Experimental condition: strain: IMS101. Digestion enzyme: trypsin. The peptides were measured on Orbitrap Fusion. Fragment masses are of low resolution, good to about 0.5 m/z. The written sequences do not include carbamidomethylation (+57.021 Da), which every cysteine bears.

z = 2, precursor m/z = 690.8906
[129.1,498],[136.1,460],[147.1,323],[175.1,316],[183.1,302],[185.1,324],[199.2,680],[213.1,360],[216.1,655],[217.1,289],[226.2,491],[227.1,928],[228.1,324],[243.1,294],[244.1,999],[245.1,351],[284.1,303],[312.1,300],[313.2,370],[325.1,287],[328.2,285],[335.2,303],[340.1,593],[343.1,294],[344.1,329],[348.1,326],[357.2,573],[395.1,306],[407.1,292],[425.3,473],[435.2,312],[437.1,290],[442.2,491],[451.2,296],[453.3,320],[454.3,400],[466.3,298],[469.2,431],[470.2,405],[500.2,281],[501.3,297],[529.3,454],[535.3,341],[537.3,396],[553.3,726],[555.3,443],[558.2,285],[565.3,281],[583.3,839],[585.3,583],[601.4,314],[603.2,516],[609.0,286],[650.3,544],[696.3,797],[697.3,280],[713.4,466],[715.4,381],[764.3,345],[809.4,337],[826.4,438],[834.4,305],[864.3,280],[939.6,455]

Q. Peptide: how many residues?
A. Residue count: 12.

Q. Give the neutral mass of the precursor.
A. The neutral mass is 1379.767 Da, from (m/z − 1.00728) × 2.

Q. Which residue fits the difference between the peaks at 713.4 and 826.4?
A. Here the gap is 113.0, a match for leucine or isoleucine (L/I) with its residue mass of 113.1.

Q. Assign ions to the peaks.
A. y1 +K = 147.1, y2 +P = 244.1, y3 +L = 357.2, y5 +DL = 585.3, y6 +Q = 713.4, y7 +I = 826.4, y8 +I = 939.6, y10^2+ +PE = 583.3, b2 +TN = 216.1, b3 +P = 313.2, b4 +E = 442.2, b5 +I = 555.3, y2-H2O = 226.2

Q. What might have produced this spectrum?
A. TNPEIIQDLLPK
Confidence: 99%

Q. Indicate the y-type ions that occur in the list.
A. y1, y2, y3, y5, y6, y7, y8 and y10.

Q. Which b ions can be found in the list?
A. b2, b3, b4 and b5.